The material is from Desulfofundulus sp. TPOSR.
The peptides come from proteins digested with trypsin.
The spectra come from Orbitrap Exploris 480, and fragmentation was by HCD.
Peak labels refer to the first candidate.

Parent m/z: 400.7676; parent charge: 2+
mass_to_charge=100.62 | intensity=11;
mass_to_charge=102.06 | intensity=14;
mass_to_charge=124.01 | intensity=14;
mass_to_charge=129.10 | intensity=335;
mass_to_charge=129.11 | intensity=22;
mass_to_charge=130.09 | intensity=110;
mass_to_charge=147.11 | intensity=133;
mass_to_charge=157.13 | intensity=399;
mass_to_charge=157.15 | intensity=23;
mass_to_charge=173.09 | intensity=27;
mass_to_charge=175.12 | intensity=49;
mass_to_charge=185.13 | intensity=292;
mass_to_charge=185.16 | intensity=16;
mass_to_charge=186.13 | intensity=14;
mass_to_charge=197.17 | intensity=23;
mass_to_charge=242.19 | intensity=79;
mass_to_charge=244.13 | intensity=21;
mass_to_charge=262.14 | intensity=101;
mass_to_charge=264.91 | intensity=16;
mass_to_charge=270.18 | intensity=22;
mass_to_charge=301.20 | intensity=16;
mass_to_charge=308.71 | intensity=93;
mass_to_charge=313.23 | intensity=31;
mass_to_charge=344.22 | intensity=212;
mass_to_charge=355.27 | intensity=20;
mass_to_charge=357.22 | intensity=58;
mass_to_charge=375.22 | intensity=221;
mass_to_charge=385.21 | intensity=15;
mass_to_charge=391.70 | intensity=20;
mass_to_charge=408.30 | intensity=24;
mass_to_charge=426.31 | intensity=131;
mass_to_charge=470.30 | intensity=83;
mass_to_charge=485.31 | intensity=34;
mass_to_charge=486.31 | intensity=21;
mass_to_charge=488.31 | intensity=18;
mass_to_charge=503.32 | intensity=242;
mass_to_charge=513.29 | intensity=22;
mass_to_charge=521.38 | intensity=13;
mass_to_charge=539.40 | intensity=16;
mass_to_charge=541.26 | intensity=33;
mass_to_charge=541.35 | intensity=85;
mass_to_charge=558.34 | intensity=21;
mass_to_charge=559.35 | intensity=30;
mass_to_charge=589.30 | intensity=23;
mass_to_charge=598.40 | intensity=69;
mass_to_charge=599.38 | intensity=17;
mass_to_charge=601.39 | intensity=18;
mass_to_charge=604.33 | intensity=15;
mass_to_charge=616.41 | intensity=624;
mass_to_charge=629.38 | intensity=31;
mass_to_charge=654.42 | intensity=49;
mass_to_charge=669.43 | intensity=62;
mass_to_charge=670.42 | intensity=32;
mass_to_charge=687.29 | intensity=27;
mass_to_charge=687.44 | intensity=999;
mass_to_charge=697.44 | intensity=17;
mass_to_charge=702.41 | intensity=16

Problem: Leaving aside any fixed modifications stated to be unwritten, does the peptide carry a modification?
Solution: No, none to report.

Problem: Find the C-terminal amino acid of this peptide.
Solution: Lysine (K).

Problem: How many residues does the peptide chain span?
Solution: The peptide has 7 residues.

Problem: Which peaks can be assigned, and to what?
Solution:
129.10 → y(1)-H2O
130.09 → y(1)-NH3
147.11 → y(1)
157.13 → a(2)
185.13 → b(2)
242.19 → LK internal
244.13 → y(2)-H2O
262.14 → y(2)
308.71 → y(5)^2
313.23 → ALK internal
344.22 → y(6)^2
355.27 → LKL internal
357.22 → y(3)-H2O
375.22 → y(3)
408.30 → b(4)-H2O
426.31 → b(4)
470.30 → LKLD internal
485.31 → y(4)-H2O
503.32 → y(4)
521.38 → b(5)-H2O
539.40 → b(5)
598.40 → y(5)-H2O
599.38 → y(5)-NH3
616.41 → y(5)
654.42 → b(6)
669.43 → y(6)-H2O
687.44 → y(6)

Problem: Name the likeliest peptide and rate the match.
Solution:
* IALKLDK: 90%